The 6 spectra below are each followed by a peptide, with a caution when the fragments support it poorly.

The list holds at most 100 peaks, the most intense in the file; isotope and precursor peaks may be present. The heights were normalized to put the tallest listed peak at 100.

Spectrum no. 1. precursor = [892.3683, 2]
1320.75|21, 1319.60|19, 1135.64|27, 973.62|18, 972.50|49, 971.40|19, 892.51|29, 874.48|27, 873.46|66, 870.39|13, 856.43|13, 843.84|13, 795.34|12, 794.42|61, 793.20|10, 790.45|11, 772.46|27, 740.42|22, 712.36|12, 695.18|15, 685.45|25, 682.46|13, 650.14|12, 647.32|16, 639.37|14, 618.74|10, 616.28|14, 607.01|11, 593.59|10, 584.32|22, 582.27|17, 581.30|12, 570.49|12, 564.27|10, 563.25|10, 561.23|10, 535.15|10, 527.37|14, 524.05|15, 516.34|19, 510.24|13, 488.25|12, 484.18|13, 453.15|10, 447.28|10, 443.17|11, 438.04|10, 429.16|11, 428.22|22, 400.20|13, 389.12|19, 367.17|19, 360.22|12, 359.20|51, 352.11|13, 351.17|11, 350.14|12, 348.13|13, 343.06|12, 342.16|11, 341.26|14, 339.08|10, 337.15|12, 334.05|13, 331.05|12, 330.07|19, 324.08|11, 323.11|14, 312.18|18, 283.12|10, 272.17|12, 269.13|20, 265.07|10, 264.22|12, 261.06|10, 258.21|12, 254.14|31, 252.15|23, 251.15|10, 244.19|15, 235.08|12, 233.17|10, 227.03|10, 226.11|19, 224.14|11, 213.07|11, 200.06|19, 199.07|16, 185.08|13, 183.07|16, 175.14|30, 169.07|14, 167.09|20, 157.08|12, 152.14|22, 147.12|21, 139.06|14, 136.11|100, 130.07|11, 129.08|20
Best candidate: AQS[Phospho]PSYVTSTGVS[Phospho]PSR
ID confidence: highly likely
Runners-up: none found
Elemental formula: C68H112N20O32P2
Calculated monoisotopic mass: 1782.7227 Da
Bonds covered: 8 of 15
Source protein: Plakophilin-4 (Pkp4, Q68FH0)
Fragment ions: 175.14 -> y1 +R, 359.20 -> y3 +PS, 682.46 -> y6 +GVS[Phospho], 870.39 -> y8 +ST, 971.40 -> y9 +T, 1320.75 -> y12 +SYV, 200.06 -> b2 +AQ, 367.17 -> b3 +S[Phospho], 157.08 -> y1-18, 244.19 -> y2-18, 341.26 -> y3-18, 428.22 -> y4-98, 527.37 -> y5-98, 584.32 -> y6-98, 685.45 -> y7-98, 772.46 -> y8-98, 873.46 -> y9-98, 972.50 -> y10-98, 1135.64 -> y11-98, 1319.60 -> y13-98, 183.07 -> b2-17, 269.13 -> b3-98, 350.14 -> b3-17, 447.28 -> b4-17, 453.15 -> b5-98, 616.28 -> b6-98, 339.08 -> a3, 136.11 -> imm Y, 360.22 -> y3 13C, 874.48 -> y9-98 13C, 973.62 -> y10-98 13C

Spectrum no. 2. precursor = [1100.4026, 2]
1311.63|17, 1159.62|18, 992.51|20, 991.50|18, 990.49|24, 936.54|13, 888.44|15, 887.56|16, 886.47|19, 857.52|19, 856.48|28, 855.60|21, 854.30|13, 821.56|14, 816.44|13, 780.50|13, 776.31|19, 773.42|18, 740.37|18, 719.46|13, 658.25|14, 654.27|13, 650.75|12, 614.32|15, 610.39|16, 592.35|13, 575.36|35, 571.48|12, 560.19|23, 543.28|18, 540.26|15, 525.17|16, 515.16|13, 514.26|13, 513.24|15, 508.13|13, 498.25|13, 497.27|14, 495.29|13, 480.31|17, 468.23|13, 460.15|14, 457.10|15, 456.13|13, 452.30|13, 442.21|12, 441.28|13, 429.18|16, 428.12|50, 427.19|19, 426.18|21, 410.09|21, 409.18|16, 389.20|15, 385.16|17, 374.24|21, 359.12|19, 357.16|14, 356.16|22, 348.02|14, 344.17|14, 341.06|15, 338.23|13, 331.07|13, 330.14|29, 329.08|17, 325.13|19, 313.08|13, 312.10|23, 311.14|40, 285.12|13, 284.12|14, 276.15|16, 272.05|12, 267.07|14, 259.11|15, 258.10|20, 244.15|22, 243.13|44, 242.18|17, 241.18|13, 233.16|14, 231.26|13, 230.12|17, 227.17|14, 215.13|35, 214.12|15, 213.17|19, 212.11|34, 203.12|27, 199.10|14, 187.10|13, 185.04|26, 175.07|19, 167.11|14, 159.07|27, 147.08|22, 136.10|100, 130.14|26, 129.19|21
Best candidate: DSGNWDTS[Phospho]GSELS[Phospho]EGELEK
ID confidence: more likely than not
Runners-up: DSGNWDTSGS[Phospho]ELS[Phospho]EGELEK, less likely; DSGNWDT[Phospho]SGSELS[Phospho]EGELEK, less likely
Source protein: Pre-mRNA-processing factor 40 homolog A (Prpf40a, Q9R1C7)
Fragment ions for the leading candidate: 147.08 -> y1 +K, 276.15 -> y2 +E, 389.20 -> y3 +L, 575.36 -> y5 +GE, 203.12 -> b2 +DS, 374.24 -> b4 +GN, 560.19 -> b5 +W, 776.31 -> b7 +DT, 129.19 -> y1-18, 130.14 -> y1-17, 773.42 -> y7-98, 886.47 -> y8-98, 1159.62 -> y11-98, 185.04 -> b2-18, 242.18 -> b3-18, 356.16 -> b4-18, 543.28 -> b5-17, 658.25 -> b6-17, 175.07 -> a2, 159.07 -> imm W

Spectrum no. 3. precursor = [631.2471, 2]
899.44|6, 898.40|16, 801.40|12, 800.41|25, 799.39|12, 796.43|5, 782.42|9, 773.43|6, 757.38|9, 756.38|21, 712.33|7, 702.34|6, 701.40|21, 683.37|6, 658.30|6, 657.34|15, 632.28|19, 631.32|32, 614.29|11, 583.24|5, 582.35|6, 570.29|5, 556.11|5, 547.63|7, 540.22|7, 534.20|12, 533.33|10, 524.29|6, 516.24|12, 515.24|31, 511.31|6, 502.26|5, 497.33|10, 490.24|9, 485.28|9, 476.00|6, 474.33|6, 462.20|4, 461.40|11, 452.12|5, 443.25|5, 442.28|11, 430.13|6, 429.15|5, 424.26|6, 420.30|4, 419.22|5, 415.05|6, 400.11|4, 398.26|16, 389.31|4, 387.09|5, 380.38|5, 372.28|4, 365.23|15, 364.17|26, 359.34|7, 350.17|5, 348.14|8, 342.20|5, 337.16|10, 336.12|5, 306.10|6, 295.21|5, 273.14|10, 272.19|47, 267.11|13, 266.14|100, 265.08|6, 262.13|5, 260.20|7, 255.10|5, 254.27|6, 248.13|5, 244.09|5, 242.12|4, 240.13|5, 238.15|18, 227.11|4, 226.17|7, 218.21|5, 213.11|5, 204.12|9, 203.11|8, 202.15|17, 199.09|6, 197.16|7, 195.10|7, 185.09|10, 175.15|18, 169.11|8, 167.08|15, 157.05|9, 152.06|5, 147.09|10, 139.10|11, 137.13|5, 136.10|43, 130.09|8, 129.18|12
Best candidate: S[Phospho]PVVSGDTS[Phospho]PR
ID confidence: more likely than not
Runners-up: S[Phospho]PVVSGDT[Phospho]SPR, less likely
Source protein: Microtubule-associated protein tau (Mapt, P10637)
Fragment ions for the leading candidate: 175.15 -> y1 +R, 272.19 -> y2 +P, 540.22 -> y4 +TS[Phospho], 712.33 -> y6 +GD, 799.39 -> y7 +S, 898.40 -> y8 +V, 265.08 -> b2 +S[Phospho]P, 364.17 -> b3 +V, 157.05 -> y1-18, 442.28 -> y4-98, 614.29 -> y6-98, 701.40 -> y7-98, 800.41 -> y8-98, 167.08 -> b2-98, 266.14 -> b3-98, 336.12 -> a3, 702.34 -> y7-98 13C, 801.40 -> y8-98 13C

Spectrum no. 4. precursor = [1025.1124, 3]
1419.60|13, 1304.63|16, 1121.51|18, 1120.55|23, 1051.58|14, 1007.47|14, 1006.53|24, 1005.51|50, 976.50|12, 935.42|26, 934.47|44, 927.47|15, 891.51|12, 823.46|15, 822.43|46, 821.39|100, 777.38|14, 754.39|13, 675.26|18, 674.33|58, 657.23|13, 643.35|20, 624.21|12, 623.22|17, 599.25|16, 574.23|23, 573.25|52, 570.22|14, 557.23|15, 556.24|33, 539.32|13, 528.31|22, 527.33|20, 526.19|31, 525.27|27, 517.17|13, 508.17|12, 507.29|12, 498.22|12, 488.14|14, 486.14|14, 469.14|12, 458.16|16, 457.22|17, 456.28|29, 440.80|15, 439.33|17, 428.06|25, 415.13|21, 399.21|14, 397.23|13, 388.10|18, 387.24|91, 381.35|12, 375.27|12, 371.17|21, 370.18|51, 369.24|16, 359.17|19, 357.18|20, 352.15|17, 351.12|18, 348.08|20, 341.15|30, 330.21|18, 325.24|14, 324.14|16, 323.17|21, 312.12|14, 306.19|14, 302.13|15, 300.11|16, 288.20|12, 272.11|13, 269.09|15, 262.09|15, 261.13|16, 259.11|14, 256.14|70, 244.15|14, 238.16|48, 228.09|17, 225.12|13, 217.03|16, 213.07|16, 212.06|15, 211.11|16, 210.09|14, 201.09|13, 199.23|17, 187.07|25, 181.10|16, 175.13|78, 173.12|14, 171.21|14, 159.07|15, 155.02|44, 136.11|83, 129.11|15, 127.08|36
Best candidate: GPTLSSSLMHSESELDS[Phospho]DDAIFTWPDR
ID confidence: less likely
Runners-up: GPTLSSSLMHS[Phospho]ESELDSDDAIFTWPDR, less likely; GPTLSSSLMHSES[Phospho]ELDSDDAIFTWPDR, less likely; GPTLSSS[Phospho]LMHSESELDSDDAIFTWPDR, less likely
Source protein: Dyslexia-associated protein KIAA0319-like protein (Kiaa0319l, Q8K135)
Fragment ions for the leading candidate: 175.13 -> y1 +R, 387.24 -> y3 +PD, 573.25 -> y4 +W, 674.33 -> y5 +T, 821.39 -> y6 +F, 934.47 -> y7 +I, 1005.51 -> y8 +A, 1120.55 -> y9 +D, 155.02 -> b2 +GP, 256.14 -> b3 +T, 369.24 -> b4 +L, 456.28 -> b5 +S, 370.18 -> y3-17, 556.24 -> y4-17, 1304.63 -> y11-98, 1419.60 -> y12-98, 1051.58 -> y18-98^2, 238.16 -> b3-18, 525.27 -> b6-18, 127.08 -> a2, 228.09 -> a3, 272.11 -> y2-18 or b6^2, 159.07 -> imm W, 388.10 -> y3 13C, 557.23 -> y4-17 13C, 574.23 -> y4 13C, 675.26 -> y5 13C, 822.43 -> y6 13C, 935.42 -> y7 13C, 1006.53 -> y8 13C, 1121.51 -> y9 13C

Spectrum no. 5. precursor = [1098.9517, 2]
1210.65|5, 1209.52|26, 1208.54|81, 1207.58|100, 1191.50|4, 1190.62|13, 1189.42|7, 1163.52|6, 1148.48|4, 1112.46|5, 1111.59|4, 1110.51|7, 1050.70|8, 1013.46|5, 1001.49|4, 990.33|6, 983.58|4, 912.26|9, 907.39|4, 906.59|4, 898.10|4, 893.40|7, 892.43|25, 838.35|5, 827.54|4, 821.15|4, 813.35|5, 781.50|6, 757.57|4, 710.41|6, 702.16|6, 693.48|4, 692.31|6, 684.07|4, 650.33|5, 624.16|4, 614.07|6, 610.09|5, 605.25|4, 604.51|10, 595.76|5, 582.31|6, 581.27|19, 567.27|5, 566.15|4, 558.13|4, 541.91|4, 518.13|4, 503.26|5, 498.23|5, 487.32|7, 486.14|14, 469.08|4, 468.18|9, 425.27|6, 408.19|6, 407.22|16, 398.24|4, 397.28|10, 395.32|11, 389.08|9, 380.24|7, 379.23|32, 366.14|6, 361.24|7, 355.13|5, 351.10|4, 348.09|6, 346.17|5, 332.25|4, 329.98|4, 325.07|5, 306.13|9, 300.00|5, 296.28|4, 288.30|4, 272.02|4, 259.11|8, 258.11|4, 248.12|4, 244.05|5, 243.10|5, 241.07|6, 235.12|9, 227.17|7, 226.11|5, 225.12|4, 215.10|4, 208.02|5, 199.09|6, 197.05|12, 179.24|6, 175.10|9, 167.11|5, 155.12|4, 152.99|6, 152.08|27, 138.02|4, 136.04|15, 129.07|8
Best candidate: SISHPES[Phospho]GDPPTMAEGEGYR
ID confidence: more likely than not
Runners-up: S[Phospho]ISHPESGDPPTMAEGEGYR, less likely; SIS[Phospho]HPESGDPPTMAEGEGYR, less likely
Source protein: Acyl-coenzyme A thioesterase 11 (Acot11, Q8VHQ9)
Fragment ions for the leading candidate: 175.10 -> y1 +R, 395.32 -> y3 +GY, 581.27 -> y5 +GE, 710.41 -> y6 +E, 781.50 -> y7 +A, 912.26 -> y8 +M, 1013.46 -> y9 +T, 1110.51 -> y10 +P, 1207.58 -> y11 +P, 604.51 -> y11^2, 288.30 -> b3 +SIS, 425.27 -> b4 +H, 990.33 -> b9, 692.31 -> y6-18, 407.22 -> b4-18, 892.43 -> b9-98, 397.28 -> a4, 136.04 -> imm Y, 408.19 -> b4-18 13C, 582.31 -> y5 13C, 893.40 -> b9-98 13C, 1111.59 -> y10 13C, 1208.54 -> y11 13C

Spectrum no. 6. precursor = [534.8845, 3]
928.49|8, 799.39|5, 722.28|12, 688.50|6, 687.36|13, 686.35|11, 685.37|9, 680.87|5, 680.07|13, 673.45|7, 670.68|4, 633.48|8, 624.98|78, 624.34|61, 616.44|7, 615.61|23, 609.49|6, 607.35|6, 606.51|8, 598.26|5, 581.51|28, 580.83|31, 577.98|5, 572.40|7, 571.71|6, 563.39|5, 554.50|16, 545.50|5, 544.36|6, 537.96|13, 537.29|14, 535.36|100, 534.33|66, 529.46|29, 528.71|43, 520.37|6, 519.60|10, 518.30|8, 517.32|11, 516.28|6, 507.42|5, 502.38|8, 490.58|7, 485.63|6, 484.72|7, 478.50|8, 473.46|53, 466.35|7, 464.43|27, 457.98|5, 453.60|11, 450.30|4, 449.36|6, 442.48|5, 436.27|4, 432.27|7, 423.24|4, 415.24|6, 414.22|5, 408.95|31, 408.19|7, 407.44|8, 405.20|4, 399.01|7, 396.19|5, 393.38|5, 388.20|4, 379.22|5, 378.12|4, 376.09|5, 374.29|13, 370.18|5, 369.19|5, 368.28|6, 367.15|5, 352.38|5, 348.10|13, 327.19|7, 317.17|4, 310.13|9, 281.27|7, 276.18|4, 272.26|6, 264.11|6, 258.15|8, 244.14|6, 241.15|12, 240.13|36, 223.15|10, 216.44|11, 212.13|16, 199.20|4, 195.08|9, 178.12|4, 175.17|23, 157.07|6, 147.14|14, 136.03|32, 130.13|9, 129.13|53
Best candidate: EQSSQES[Phospho]GEETRR
ID confidence: almost certain
Runners-up: none found
Elemental formula: C57H96N21O31P
Calculated monoisotopic mass: 1601.6319 Da
Bonds covered: 3 of 12
Source protein: Secretogranin-1 (Chgb, P16014)
Fragment ions: 175.17 -> y1 +R, 374.29 -> y6^2, 673.45 -> y11^2, 258.15 -> b2 +EQ, 157.07 -> y1-18, 580.83 -> y10-98^2, 624.34 -> y11-98^2, 240.13 -> b2-18, 327.19 -> b3-18, 317.17 -> a3, 537.29 -> b10-98^2 or y9-98^2, 502.38 -> precursor-98^3

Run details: The biological material was derived from Mus musculus. These spectra were measured on Orbitrap Fusion Lumos. Fragment m/z values are accurate only to about 0.5.